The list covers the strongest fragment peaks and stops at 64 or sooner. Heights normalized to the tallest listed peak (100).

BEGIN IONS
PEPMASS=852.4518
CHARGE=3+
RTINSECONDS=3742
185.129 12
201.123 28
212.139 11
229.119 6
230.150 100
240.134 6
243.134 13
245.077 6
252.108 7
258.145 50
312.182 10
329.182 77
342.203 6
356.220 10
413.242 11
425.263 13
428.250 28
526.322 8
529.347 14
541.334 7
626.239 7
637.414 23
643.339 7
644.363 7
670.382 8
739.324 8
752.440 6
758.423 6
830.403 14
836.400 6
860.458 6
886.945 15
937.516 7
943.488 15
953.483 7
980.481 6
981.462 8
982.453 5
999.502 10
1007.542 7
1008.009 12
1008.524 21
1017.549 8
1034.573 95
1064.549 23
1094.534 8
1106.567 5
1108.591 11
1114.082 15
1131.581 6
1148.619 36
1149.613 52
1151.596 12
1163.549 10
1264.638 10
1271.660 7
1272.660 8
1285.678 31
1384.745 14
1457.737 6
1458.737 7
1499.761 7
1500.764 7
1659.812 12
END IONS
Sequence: (cam)-SIAVLELIC(cam)DVHNPGQDLVIHR
Confidence in the match: 70%
Runners-up: anything else - 30%
Matched peaks:
ion	m/z
a2	230.150
y9	1034.573
b3	329.182
y20^2	1149.613
b2	258.145
y10	1148.619
y11	1285.678
int DL-28	201.123
b4	428.250
y18^2	1064.549
y5	637.414
y19^2	1114.082
y15^2	886.945
y16^2	943.488
y14^2	830.403
y12	1384.745
int LE	243.134
y3	425.263
y17^2	1008.009
y14	1659.812
int IA	185.129
int AVLE	413.242
y17-17^2	999.502
int LEL	356.220
y2	312.182
b6	670.382
y9-17	1017.549
y8	937.516
y11^2	643.339
b5	541.334
int HN	252.108
y13 M+1	1500.764
y13	1499.761
int VLE	342.203
y10-17	1131.581
y6	752.440
int DL	229.119
b2-18	240.134

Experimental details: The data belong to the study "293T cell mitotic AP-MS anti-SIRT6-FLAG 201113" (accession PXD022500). Sampled organism(s): Homo sapiens. The sample: strain: HEK293T; material: cells; treatment: paclitaxel (mitotic arrest); time: mitosis; medium: DMEM with 10% fetal bovine serum; extract: anti-FLAG immunoprecipitation, in-gel digest. The enzyme used for digestion was trypsin. Data were collected with HCD fragmentation on Q Exactive HF.